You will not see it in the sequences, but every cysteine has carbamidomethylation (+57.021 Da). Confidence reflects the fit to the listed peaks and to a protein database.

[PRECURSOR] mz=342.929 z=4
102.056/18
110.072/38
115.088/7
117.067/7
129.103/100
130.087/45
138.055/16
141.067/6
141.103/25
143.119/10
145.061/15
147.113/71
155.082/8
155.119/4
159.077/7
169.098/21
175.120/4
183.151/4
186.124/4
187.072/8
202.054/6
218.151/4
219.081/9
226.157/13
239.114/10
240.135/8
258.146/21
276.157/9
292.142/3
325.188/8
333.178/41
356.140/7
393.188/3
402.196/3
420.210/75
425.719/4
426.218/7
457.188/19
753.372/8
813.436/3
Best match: AM[Oxidation]HTPKPAVSGEK [99%]
PTMs: oxidation on M2
Share of listed intensity explained: 85%
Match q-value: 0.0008
From protein: Proliferation marker protein Ki-67 (MKI67, P46013)
Protein's organism: Homo sapiens
Order not fixed by the main ion series: A1-M2, P5-A8
Matched peaks: [(102.06, "imm E"), (110.07, "imm H"), (117.07, "internal SG-CO"), (129.10, "y1-H2O"), (130.09, "y1-NH3"), (141.10, "internal PA-CO"), (145.06, "internal SG"), (147.11, "y1"), (155.08, "b2-CH4SO"), (159.08, "internal GE-CO"), (169.10, "internal PA"), (187.07, "internal GE"), (219.08, "b2"), (226.16, "internal PK"), (239.11, "internal HT"), (258.15, "y2-H2O"), (276.16, "y2"), (292.14, "b3-CH4SO"), (333.18, "y3"), (356.14, "b3"), (393.19, "b4-CH4SO"), (402.20, "y4-H2O"), (420.21, "y4"), (425.72, "b8 2+"), (457.19, "b4")]

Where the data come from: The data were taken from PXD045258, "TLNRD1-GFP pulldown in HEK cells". The material is from Homo sapiens. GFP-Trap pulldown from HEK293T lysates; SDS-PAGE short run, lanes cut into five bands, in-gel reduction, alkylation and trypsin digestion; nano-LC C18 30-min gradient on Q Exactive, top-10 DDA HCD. Experimental condition: strain: HEK293T; material: cell lysate; genotype: transient expression of GFP-TLNRD1; treatment: GFP-TLNRD1 bait; medium: DMEM with 10% fetal bovine serum; extract: GFP-Trap pulldown. The peptides result from digestion with trypsin. The mass spectrometer used was Orbitrap Fusion Lumos, with HCD as the fragmentation method.